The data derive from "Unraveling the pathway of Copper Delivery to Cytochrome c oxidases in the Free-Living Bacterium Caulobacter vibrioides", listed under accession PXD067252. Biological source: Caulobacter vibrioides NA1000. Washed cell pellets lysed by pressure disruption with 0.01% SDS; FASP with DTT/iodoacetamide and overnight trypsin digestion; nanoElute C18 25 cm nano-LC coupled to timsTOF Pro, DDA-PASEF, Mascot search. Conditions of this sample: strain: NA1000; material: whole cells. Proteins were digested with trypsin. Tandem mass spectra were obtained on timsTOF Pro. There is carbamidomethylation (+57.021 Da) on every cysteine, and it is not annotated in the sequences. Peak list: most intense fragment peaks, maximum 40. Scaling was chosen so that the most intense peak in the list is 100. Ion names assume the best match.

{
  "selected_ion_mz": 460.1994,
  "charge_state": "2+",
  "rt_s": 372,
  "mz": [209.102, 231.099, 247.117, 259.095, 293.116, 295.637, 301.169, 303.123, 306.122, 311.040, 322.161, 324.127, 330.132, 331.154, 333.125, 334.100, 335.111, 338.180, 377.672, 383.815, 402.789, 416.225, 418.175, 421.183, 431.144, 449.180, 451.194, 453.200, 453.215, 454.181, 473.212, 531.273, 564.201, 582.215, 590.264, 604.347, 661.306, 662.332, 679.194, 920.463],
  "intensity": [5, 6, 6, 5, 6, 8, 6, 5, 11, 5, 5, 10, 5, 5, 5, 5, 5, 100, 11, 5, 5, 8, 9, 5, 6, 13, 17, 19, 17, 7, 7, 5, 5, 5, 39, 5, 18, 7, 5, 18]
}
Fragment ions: 338.180 is y2 | 453.215 is y3 | 590.264 is y4 | 295.637 is y4 2+ | 661.306 is y5 | 331.154 is y5 2+ | 259.095 is b2 | 330.132 is b3 | 582.215 is b5 | 449.180 is b4-H2O | 564.201 is b5-H2O | 231.099 is a2 | 451.194 is precursor-H2O 2+ | 209.102 is internal-AH
Putative peptide: EEAHDYR - near certain
Modified residues: none
Formula: C38H54N12O15
Explained intensity: 56%
Protein: Aspartyl/glutamyl-tRNA(Asn/Gln) amidotransferase subunit B (gatB, Q9A5L1)
Protein's organism: Caulobacter vibrioides
Observed mass: 918.384 Da
Order not shown by the fragments: Y6-R7